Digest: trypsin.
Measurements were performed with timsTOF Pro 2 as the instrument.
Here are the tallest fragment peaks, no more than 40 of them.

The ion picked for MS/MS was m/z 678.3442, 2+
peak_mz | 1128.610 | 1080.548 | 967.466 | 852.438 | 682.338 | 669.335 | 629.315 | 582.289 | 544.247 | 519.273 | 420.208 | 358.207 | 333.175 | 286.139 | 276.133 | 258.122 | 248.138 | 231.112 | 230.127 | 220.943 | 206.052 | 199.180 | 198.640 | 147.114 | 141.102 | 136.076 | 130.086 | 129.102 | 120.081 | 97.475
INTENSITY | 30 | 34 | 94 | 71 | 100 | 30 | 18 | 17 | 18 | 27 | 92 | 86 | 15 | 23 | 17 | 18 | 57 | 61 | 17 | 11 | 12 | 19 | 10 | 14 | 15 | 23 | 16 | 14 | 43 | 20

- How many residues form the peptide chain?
  Residue count: 11.

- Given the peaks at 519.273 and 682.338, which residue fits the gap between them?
  The residue matching the gap of 163.065 is tyrosine (Y), residue mass 163.063.

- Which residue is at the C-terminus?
  Lysine [K].

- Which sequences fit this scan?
  * QFLDGIYVSE[+57.0215]K - 90%

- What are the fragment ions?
  120.081,immonium F
129.102,y1-H2O
130.086,y1-NH3
136.076,immonium Y
147.114,y1
248.138,a2
258.122,b2-H2O
276.133,b2
286.139,internal LDG
333.175,y2
420.208,y3
519.273,y4
544.247,b5-NH3
669.335,precursor-H2O^2+
682.338,y5
852.438,y7
967.466,y8
1080.548,y9